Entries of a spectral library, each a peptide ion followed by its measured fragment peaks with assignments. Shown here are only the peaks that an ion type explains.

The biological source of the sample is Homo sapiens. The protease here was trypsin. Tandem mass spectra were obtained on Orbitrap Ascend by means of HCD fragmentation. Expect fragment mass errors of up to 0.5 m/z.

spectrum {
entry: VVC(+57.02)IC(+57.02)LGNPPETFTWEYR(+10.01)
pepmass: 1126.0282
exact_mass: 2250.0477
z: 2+
185.2|6 <y(1)>
348.2|7 <y(2)>
359.1|11 <b(3)>
472.2|6 <b(4)>
477.2|7 <y(3)>
604.3|6 <a(5)>
632.3|4 <b(5)>
663.3|5 <y(4)>
668.4|6 <y(10)(2+)>
764.4|6 <y(5)>
802.3|3 <b(7)>
911.5|5 <y(6)>
916.4|8 <b(8)>
1012.4|5 <y(7)>
1141.6|4 <y(8)>
1238.6|12 <y(9)>
1317.6|7 <y(10)-18>
1335.6|100 <y(10)>
1336.5|5 <y(10) iso1>
1449.7|10 <y(11)>
1506.7|27 <y(12)>
1619.7|7 <y(13)>
1779.8|13 <y(14)>
}
ID confidence: 0.99

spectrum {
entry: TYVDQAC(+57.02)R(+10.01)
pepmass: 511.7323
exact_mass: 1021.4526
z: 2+
136.1|18 <imm. Y>
167.1|6 <y(1)-18>
185.1|16 <y(1)>
237.1|100 <a(2)>
265.1|30 <b(2)>
327.1|6 <y(2)-18>
398.2|6 <y(3)-18>
416.2|12 <y(3)>
479.4|6 <b(4)>
502.8|22 <precursor-18(2+)>
526.3|5 <y(4)-18>
527.2|6 <y(4)-17>
544.3|38 <y(4)>
545.3|6 <y(4) iso1>
659.3|71 <y(5)>
740.4|6 <y(6)-18>
758.4|94 <y(6)>
759.3|7 <y(6) iso1>
921.4|6 <y(7)>
}
ID confidence: 0.99

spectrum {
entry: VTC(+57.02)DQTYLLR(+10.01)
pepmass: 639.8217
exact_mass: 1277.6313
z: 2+
136.1|37 <imm. Y>
173.0|53 <a(2)>
185.2|31 <y(1)>
298.2|35 <y(2)>
574.4|46 <y(4)>
630.8|39 <precursor-18(2+)>
675.5|48 <y(5)>
803.4|53 <y(6)>
918.6|79 <y(7)>
1078.5|100 <y(8)>
1179.7|38 <y(9)>
}
ID confidence: 0.99

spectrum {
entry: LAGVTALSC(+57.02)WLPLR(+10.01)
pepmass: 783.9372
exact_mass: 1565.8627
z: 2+
157.1|28 <a(2)>
185.1|27 <y(1) or b(2)>
242.2|36 <b(3)>
298.1|16 <y(2)>
313.2|30 <a(4)>
395.3|36 <y(3)>
414.3|14 <a(5)>
485.3|10 <a(6)>
508.3|16 <y(4)>
513.3|14 <b(6)>
694.5|14 <y(5)>
854.6|26 <y(6)>
941.5|66 <y(7)>
942.6|12 <y(7) iso1>
1054.6|69 <y(8)>
1125.6|50 <y(9)>
1226.6|100 <y(10)>
1227.5|10 <y(10) iso1>
1382.8|12 <y(12) or b(13)>
}
ID confidence: 0.99

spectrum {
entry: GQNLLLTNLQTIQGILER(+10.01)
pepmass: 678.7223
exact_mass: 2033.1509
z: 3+
169.1|12 <b(2)-17>
185.1|23 <y(1)>
300.1|17 <b(3)>
413.2|15 <b(4)>
427.2|19 <y(3)>
509.3|12 <b(5)-17>
522.3|11 <y(4)-18>
526.2|11 <b(5)>
540.3|11 <y(4)>
597.4|62 <y(5)>
621.4|11 <b(6)-18>
708.4|19 <y(6)-17>
725.4|100 <y(6)>
838.5|37 <y(7)>
939.6|59 <y(8)>
1067.6|31 <y(9)>
}
ID confidence: 0.99